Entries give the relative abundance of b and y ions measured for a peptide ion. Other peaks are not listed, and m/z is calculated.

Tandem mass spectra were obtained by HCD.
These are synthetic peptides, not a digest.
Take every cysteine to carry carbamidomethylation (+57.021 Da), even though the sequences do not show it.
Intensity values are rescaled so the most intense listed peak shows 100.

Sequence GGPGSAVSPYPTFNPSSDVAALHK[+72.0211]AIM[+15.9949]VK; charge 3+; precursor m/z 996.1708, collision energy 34
147.1128 24 y1
212.1030 22 b3
246.1812 15 y2
269.1244 33 b4
356.1565 25 b5
393.2166 44 y3
427.1936 49 b6
457.7600 9 y7(2+)
506.3007 22 y4
526.2620 37 b7
577.3378 28 y5
613.2940 40 b8
634.8734 9 y11(2+)
777.4539 36 y6
827.9453 46 y15(2+)
873.4101 17 b10
884.9667 13 y16(2+)
914.5128 55 y7
958.5009 18 y17(2+)
1027.5969 22 y8
1057.5511 100 y19(2+)
1098.6340 28 y9
1139.0829 16 y20(2+)
1169.6711 33 y10
1187.6093 33 y21(2+)
1218.5790 11 b13
1231.1252 26 y22(2+)
1268.7395 17 y11
1332.6219 7 b14
1383.7665 16 y12
1436.7311 36 y27(2+)
1470.7985 18 y13
1557.8304 11 y14
1654.8833 96 y15
1768.9261 21 y16
1915.9946 9 y17

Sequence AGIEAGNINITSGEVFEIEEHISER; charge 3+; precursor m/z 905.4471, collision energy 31
129.0659 5 b2
175.1190 100 y1
242.1499 62 b3
321.1719 40 y5(2+)
371.1925 70 b4
385.6932 18 y6(2+)
391.1936 65 y3
499.2511 64 b6
504.2776 30 y4
571.2778 16 y9(2+)
613.2940 27 b7
641.3365 70 y5
694.3463 42 y11(2+)
770.3792 5 y6
787.3783 42 y13(2+)
830.8943 18 y14(2+)
881.4182 33 y15(2+)
899.4218 59 y7
937.9601 24 y16(2+)
994.9816 75 y17(2+)
1012.5058 89 y8
1141.5483 4 y9
1198.6062 4 b13
1237.0957 19 y22(2+)
1288.6168 80 y10
1327.6488 38 b14
1387.6852 37 y11
1516.7278 25 y12
1573.7493 19 y13
1660.7812 26 y14
1761.8290 60 y15
1874.9131 13 y16
1988.9559 13 y17

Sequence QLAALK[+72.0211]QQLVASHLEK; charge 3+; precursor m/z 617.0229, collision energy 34
147.1128 26 y1
242.1499 26 b2
276.1554 9 y2
313.1870 14 b3
342.6874 7 y6(2+)
349.2158 4 b6(2+)
384.2242 11 b4
389.2395 16 y3
392.2216 6 y7(2+)
413.2451 3 b7(2+)
497.3082 16 b5
526.2984 25 y4
613.3304 41 y5
676.8802 19 y11(2+)
684.3675 96 y6
697.4243 8 b6
733.4223 16 y12(2+)
768.9409 8 y13(2+)
783.4359 100 y7
804.4594 8 y14(2+)
825.4828 9 b7
896.5200 66 y8
953.5414 7 b8
1024.5786 41 y9
1152.6372 32 y10
1352.7533 6 y11

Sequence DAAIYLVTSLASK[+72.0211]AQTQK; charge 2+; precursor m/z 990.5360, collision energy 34
147.1128 26 y1
187.0713 33 b2
258.1085 100 b3
275.1714 8 y2
371.1925 50 b4
376.2191 43 y3
504.2776 17 y4
534.2559 45 b5
575.3148 38 y5
647.3399 29 b6
746.4083 18 b7
775.4308 17 y6
862.4629 54 y7
933.5000 60 y8
934.4880 32 b9
1046.5841 26 y9
1047.5721 11 b10
1133.6161 42 y10
1234.6637 60 y11
1333.7322 26 y12
1446.8163 13 y13
1609.8795 14 y14

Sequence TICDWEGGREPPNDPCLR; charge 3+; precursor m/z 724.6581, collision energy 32
175.1190 85 y1
215.1390 32 b2
273.1469 3 y4(2+)
288.2030 3 y2
375.1697 3 b3
436.2082 2 y7(2+)
448.2337 3 y3
484.7346 2 y8(2+)
490.1966 8 b4
545.2864 100 y4
655.8171 11 y11(2+)
660.3134 8 y5
684.3279 13 y12(2+)
748.8492 26 y13(2+)
841.8888 26 y14(2+)
871.4091 10 y7
899.4023 4 y15(2+)
968.4619 4 y8
979.4176 70 y16(2+)
1035.9596 4 y17(2+)
1075.4625 3 b9
1301.5579 2 b11

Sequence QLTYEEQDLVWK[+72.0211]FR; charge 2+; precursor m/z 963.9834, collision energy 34
175.1190 100 y1
242.1499 23 b2
322.1874 10 y2
343.1976 8 b3
522.3035 9 y3
708.3828 36 y4
807.4512 15 y5
843.4121 8 y12(2+)
920.5353 24 y6
1035.5621 23 y7
1163.6207 21 y8
1292.6633 23 y9
1421.7059 20 y10
1584.7693 21 y11

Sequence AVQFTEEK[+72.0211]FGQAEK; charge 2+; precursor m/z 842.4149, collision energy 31
147.1128 34 y1
171.1128 62 b2
299.1714 100 b3
347.1925 29 y3
440.2322 4 y7(2+)
446.2398 11 b4
475.2511 15 y4
504.7535 1 y8(2+)
532.2725 56 y5
547.2875 8 b5
569.2748 1 y9(2+)
576.7822 2 b9(2+)
619.7986 6 y10(2+)
676.3301 1 b6
679.3409 60 y6
704.8408 2 b12(2+)
757.3621 1 y12(2+)
805.3727 2 b7
879.4570 29 y7
1008.4996 24 y8
1137.5422 32 y9
1152.5571 4 b9
1209.5786 2 b10
1238.5900 38 y10
1385.6583 41 y11
1408.6743 1 b12
1513.7169 1 y12

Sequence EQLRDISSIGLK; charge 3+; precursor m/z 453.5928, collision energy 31
147.1128 74 y1
215.6548 3 y4(2+)
258.1085 9 b2
259.1708 3 y5(2+)
260.1969 16 y2
302.6869 2 y6(2+)
317.2183 55 y3
371.1925 3 b3
430.3024 26 y4
465.2380 1 b8(2+)
494.7929 49 y9(2+)
517.3344 30 y5
521.7800 1 b9(2+)
551.3350 65 y10(2+)
604.3665 100 y6
615.3643 5 y11(2+)
642.3206 7 b5
717.4505 4 y7
755.4046 1 b6
832.4775 9 y8
929.4687 1 b8
1099.5742 3 b10

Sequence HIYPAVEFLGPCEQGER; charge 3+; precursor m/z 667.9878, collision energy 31
175.1190 18 y1
181.0951 2 y3(2+)
245.1244 2 y4(2+)
251.1503 13 b2
291.6554 1 b5(2+)
304.1616 3 y2
341.1896 9 b6(2+)
361.1830 10 y3
389.6610 3 y6(2+)
405.7109 4 b7(2+)
414.2136 16 b3
438.1874 35 y7(2+)
466.6982 14 y8(2+)
479.2451 3 b8(2+)
489.2416 12 y4
523.2402 6 y9(2+)
535.7871 1 b9(2+)
582.3035 24 b5
618.2842 10 y5
681.3719 30 b6
710.8299 1 y12(2+)
746.3484 1 y13(2+)
757.3608 2 b13(2+)
778.3148 12 y6
810.4145 74 b7
875.3676 43 y7
932.3890 100 y8
957.4828 30 b8
1045.4731 14 y9
1070.5669 4 b9
1127.5884 1 b10
1192.5415 5 y10
1321.5841 1 y11

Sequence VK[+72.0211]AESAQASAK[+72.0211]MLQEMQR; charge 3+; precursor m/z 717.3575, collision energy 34
175.1190 25 y1
300.1918 24 b2
303.1775 16 y2
329.6740 8 b6(2+)
371.2289 14 b3
393.7032 12 b7(2+)
402.7053 2 y6(2+)
429.2218 6 b8(2+)
434.2180 27 y3
472.7378 3 b9(2+)
500.2715 11 b4
508.2564 1 b10(2+)
563.2606 41 y4
568.2836 4 y8(2+)
587.3035 12 b5
608.3144 3 b11(2+)
658.3406 21 b6
673.8347 1 b12(2+)
691.3192 65 y5
786.3992 18 b7
804.4033 80 y6
857.4363 15 b8
935.4437 100 y7
944.4683 5 b9
1015.5055 13 b10
1135.5598 51 y8
1206.5969 29 y9
1215.6216 3 b11
1293.6290 22 y10
1346.6620 3 b12
1364.6661 10 y11

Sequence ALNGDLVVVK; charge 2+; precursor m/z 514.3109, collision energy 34
147.1128 91 y1
185.1284 50 b2
246.1812 34 y2
345.2496 40 y3
444.3181 14 y4
471.2198 10 b5
557.4021 24 y5
672.4291 14 y6
729.4505 52 y7
843.4935 100 y8